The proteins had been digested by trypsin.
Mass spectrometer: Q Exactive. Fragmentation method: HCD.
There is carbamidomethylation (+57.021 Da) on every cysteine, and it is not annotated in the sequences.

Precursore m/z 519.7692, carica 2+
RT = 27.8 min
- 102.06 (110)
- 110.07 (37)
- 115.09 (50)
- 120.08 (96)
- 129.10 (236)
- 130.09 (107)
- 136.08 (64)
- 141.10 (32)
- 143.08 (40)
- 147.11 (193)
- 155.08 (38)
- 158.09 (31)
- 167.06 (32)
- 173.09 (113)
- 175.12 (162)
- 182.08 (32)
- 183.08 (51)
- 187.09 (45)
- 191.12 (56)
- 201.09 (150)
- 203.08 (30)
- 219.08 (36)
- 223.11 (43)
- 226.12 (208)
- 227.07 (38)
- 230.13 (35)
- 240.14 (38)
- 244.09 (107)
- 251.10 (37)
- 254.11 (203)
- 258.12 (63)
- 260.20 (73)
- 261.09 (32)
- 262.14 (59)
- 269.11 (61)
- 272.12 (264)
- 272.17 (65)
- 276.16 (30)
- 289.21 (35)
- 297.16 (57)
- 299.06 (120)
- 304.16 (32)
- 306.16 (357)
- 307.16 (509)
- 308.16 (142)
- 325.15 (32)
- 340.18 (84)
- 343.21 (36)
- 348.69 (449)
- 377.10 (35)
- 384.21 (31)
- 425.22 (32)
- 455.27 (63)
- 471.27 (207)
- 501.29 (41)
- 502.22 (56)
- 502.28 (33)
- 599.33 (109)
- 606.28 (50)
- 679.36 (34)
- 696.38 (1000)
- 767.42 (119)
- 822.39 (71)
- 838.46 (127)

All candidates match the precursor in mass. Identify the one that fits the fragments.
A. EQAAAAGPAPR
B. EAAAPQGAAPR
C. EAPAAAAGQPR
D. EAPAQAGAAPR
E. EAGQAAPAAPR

B: EAAAPQGAAPR.

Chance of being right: 99%
Ion assignments: y1 = 175.12, y2 = 272.17, y3 = 343.21, y5 = 471.27, y6 = 599.33, y7 = 696.38, y7^2 = 348.69, y8 = 767.42, y8^2 = 384.21, y9 = 838.46, b2 = 201.09, b3 = 272.12, y1-NH3 = 158.09, y7-NH3^2 = 340.18, b2-H2O = 183.08, b3-H2O = 254.11, b4-H2O = 325.15, a1 = 102.06, a2 = 173.09, int. AA-CO = 115.09, int. AA = 143.08, int. PQ = 226.12, int. AAP = 240.14, int. APQ = 297.16, int. PQGAA = 425.22